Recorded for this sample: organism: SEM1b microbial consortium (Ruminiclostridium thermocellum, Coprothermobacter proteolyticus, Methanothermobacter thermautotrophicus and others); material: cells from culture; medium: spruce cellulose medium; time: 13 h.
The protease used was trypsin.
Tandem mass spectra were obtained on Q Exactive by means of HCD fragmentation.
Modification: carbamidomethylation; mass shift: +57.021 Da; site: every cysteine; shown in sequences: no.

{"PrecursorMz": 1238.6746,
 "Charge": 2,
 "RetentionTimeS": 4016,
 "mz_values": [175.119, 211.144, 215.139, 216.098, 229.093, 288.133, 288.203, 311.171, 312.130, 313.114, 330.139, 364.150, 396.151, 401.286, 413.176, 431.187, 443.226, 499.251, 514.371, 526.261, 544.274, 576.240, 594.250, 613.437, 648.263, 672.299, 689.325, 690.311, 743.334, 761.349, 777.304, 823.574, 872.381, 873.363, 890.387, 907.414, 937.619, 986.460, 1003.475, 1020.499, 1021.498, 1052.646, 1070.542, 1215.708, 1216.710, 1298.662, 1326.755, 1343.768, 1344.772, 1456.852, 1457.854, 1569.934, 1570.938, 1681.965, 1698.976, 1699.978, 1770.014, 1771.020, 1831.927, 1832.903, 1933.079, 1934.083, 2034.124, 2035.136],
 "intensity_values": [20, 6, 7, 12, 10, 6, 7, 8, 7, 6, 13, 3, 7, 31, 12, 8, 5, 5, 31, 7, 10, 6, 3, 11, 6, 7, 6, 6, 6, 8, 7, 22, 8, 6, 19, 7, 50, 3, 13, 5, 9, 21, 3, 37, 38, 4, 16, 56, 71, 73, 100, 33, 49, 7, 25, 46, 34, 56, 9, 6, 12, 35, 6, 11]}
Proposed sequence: ITNNTYAEIIQYDNPLVILLR
Match confidence: 99%
Modified residues: none; Calculated mass: 2475.3373 Da; Mass error: -1.1 ppm; Intensity explained: 86%; Bonds covered: 17 of 20; From protein: Stage II sporulation protein E (Cthe_0427, A3DCI6); Location: 98-118; Organism: Acetivibrio thermocellus
Ions assigned:
- 1457.854: y12 M+1
- 1456.852: y12
- 1344.772: y11 M+1
- 1343.768: y11
- 1771.020: y15 M+1
- 937.619: y8
- 1570.938: y13 M+1
- 1699.978: y14 M+1
- 1216.710: y10 M+1
- 1215.708: y10
- 1770.014: y15
- 1569.934: y13
- 401.286: y3
- 514.371: y4
- 1698.976: y14
- 823.574: y7
- 1052.646: y9
- 175.119: y1
- 890.387: b8-NH3
- 330.139: int. TNN
- 1003.475: b9-NH3
- 216.098: int. TN
- 1933.079: y16
- 2035.136: y17 M+1
- 613.437: y5
- 544.274: b5
- 229.093: int. NN
- 761.349: b7-NH3
- 431.187: int. TNNT
- 311.171: b3-H2O
- 907.414: b8
- 215.139: b2
- 288.203: y2
- 312.130: int. TNN-H2O
- 1681.965: y14-NH3
- 526.261: b5-H2O
- 690.311: b6-NH3
- 2034.124: y17
- 689.325: b6-H2O
- 211.144: int. PL
- 443.226: b4
- 1020.499: b9
- 364.150: int. YAE